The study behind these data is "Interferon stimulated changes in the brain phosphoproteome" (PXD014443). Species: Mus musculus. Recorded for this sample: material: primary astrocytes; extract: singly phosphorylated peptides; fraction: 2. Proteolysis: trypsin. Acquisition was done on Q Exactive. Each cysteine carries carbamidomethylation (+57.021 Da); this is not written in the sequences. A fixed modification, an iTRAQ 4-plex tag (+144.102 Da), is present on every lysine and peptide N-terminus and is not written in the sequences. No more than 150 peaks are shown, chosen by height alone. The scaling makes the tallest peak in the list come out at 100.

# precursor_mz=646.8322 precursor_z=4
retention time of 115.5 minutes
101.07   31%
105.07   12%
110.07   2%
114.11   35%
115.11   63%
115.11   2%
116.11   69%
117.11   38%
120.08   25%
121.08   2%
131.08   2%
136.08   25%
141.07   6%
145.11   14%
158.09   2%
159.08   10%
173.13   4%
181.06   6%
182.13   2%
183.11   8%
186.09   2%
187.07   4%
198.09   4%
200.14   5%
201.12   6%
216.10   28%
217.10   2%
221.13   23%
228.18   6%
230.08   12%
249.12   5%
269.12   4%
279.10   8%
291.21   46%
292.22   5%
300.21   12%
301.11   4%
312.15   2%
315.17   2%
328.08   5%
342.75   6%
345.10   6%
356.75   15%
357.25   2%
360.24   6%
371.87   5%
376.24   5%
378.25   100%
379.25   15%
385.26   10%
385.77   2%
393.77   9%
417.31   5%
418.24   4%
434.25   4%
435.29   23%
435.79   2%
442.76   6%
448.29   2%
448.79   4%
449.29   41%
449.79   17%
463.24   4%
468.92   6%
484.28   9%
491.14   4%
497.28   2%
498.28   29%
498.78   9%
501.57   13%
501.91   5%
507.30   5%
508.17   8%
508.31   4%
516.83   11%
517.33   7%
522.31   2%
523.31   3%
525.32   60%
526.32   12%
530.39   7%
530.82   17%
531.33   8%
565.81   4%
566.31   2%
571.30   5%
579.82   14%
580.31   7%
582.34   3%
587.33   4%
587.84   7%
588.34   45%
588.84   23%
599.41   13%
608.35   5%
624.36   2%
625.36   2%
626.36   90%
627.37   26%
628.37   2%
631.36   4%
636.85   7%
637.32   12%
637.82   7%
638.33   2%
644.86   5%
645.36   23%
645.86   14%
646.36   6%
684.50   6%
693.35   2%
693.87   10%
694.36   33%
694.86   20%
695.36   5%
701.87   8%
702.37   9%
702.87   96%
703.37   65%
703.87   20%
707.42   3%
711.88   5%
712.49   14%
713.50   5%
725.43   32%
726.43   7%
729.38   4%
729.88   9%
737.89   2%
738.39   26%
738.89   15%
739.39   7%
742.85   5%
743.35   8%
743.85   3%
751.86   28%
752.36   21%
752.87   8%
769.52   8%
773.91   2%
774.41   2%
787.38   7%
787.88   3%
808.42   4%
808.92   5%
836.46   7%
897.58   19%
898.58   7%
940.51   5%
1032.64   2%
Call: KLS(+79.97)IGQYDNDAASQVTFSK, probability 99%
PTMs: phosphorylation on S3 | Monoisotopic mass: 2583.2947 Da | Mass error: +1.9 ppm | Backbone bonds with an ion: 14 of 18 | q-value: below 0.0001 | Species: Mus musculus | Measured neutral mass: 2583.300 Da | Order not fixed by the main ion series: S3-G5, N9-D10, S13-Q14
Peak identities:
  101.07 Q immonium
  114.11 tag reporter
  115.11 tag reporter
  115.11 tag reporter
  116.11 tag reporter
  117.11 tag reporter
  120.08 F immonium
  121.08 F immonium isotope
  131.08 int(AS-CO)
  136.08 Y immonium
  141.07 int(AS-H2O)
  145.11 whole tag
  158.09 int(GQ-CO)
  159.08 int(AS)
  173.13 int(VT-CO)
  183.11 int(VT-H2O)
  186.09 int(GQ)
  187.07 int(DA)
  198.09 int(SQ-H2O)
  201.12 int(VT)
  216.10 int(SQ)
  217.10 int(SQ) isotope
  221.13 int(TF-CO)
  230.08 int(DN)
  249.12 int(TF)
  279.10 int(YD)
  291.21 y1
  292.22 y1 isotope
  300.21 b3-H3PO4 2+
  301.11 int(NDA)
  315.17 int(SQV)
  345.10 int(DND)
  356.75 b4-H3PO4 2+
  357.25 b4-H3PO4 2+ isotope
  360.24 y2-H2O
  378.25 y2
  379.25 y2 isotope
  385.26 b5-H3PO4 2+
  385.77 b5-H3PO4 2+ isotope
  417.31 b1
  418.24 y6-H2O 2+
  434.25 b5 2+
  449.29 b6-H3PO4 2+
  449.79 b6-H3PO4 2+ isotope
  497.28 y8-H2O 2+
  498.28 b6 2+
  498.78 b6 2+ isotope
  507.30 y3-H2O
  508.17 int(YDND)
  525.32 y3
  526.32 y3 isotope
  530.39 b2
  530.82 b7-H3PO4 2+
  531.33 b7-H3PO4 2+ isotope
  571.30 b7-NH3 2+
  579.82 b7 2+
  588.34 b8-H3PO4 2+
  588.84 b8-H3PO4 2+ isotope
  599.41 b3-H3PO4
  608.35 y4-H2O
  626.36 y4
  627.37 y4 isotope
  628.37 y4 2nd isotope
  637.32 b8 2+
  637.82 b8 2+ isotope
  638.33 b8 2+ 2nd isotope
  702.87 b10-H3PO4 2+
  703.37 b10-H3PO4 2+ isotope
  703.87 b10-H3PO4 2+ 2nd isotope
  707.42 y5-H2O
  712.49 b4-H3PO4
  713.50 b4-H3PO4 isotope
  725.43 y5
  726.43 y5 isotope
  738.39 b11-H3PO4 2+
  738.89 b11-H3PO4 2+ isotope
  739.39 b11-H3PO4 2+ 2nd isotope
  742.85 b10-H2O 2+
  743.35 b10-NH3 2+
  743.85 b10-NH3 2+ isotope
  751.86 b10 2+
  752.36 b10 2+ isotope
  752.87 b10 2+ 2nd isotope
  769.52 b5-H3PO4
  773.91 b12-H3PO4 2+
  774.41 b12-H3PO4 2+ isotope
  787.38 b11 2+
  787.88 b11 2+ isotope
  836.46 y6-NH3
  897.58 b6-H3PO4
  898.58 b6-H3PO4 isotope
  940.51 y7